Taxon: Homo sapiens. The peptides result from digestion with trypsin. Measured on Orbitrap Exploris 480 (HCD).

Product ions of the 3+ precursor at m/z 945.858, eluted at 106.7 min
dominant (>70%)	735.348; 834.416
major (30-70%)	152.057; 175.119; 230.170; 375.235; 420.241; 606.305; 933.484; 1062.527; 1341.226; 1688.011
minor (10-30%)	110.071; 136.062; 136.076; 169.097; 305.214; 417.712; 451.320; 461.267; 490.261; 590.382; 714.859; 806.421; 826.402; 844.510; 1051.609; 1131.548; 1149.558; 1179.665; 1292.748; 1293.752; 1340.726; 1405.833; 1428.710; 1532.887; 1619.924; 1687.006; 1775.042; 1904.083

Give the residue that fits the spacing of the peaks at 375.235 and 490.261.
Between the peaks lies a gap of 115.026, matching aspartate (D), for which the residue mass is 115.027.

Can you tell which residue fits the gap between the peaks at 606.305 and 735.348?
Measured gap 129.043 versus residue mass 129.043: a match to glutamate (E).

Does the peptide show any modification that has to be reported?
Modified: yes (a TMTpro tag on the N-terminus and a TMTpro tag on K15).

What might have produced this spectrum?
[TMTpro]-DGEEVVESPALLLQK[TMTpro]EDTVR (0.99)

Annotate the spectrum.
- 169.097: internal-PA
- 175.119: y1
- 305.214: whole tag
- 375.235: y3
- 420.241: b1
- 490.261: y4
- 606.305: b3
- 735.348: b4
- 806.421: a5
- 834.416: b5
- 933.484: b6
- 1051.609: y6
- 1062.527: b7
- 1131.548: b8-18
- 1149.558: b8
- 1179.665: y7
- 1292.748: y8
- 1293.752: y8+i
- 1405.833: y9
- 1687.006: y12
- 1688.011: y12+i